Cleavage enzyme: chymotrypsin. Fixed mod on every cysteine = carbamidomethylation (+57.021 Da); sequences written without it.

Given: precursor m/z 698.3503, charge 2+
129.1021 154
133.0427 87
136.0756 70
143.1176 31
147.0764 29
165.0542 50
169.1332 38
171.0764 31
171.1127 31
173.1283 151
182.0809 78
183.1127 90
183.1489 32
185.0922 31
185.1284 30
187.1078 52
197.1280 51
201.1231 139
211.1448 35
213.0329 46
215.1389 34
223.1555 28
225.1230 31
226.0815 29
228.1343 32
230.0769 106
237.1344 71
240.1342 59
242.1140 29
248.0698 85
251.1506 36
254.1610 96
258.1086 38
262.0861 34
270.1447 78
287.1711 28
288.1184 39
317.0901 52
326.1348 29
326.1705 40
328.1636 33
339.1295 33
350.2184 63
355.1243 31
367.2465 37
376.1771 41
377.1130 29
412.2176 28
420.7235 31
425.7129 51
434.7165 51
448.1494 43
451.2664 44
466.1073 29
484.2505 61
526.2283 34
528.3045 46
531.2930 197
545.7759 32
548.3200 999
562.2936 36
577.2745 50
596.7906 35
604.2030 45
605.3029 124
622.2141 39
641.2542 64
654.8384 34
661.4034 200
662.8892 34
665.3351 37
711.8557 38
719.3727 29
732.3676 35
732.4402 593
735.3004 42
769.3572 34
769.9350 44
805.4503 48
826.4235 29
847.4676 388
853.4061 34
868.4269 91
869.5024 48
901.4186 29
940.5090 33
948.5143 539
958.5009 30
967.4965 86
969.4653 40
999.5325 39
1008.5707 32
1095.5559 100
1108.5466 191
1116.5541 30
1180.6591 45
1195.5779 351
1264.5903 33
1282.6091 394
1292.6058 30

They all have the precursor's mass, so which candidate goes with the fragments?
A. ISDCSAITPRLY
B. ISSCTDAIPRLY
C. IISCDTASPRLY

ISSCTDAIPRLY, choice B. Matched b and y ion counts: 6 for A, 12 for B and 4 for C.

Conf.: high, 99%
Assigned peaks: 133.0427: imm(C(cam)) | 136.0756: imm(Y) | 173.1283: a2 | 182.0809: y1 | 183.1127: b2-H2O | 183.1489: internal-IP-CO | 185.1284: internal-AI | 201.1231: b2 | 211.1448: internal-IP | 248.0698: internal-SC | 254.1610: internal-PR | 262.0861: internal-CT | 270.1447: b3-H2O | 288.1184: internal-TDA | 367.2465: internal-IPR | 377.1130: internal-CTD | 448.1494: internal-CTDA | 451.2664: y3 | 531.2930: y4-NH3 | 545.7759: y9-H2O++ | 548.3200: y4 | 661.4034: y5 | 732.4402: y6 | 735.3004: b7 | 847.4676: y7 | 948.5143: y8 | 1108.5466: y9 | 1195.5779: y10 | 1264.5903: y11-H2O | 1282.6091: y11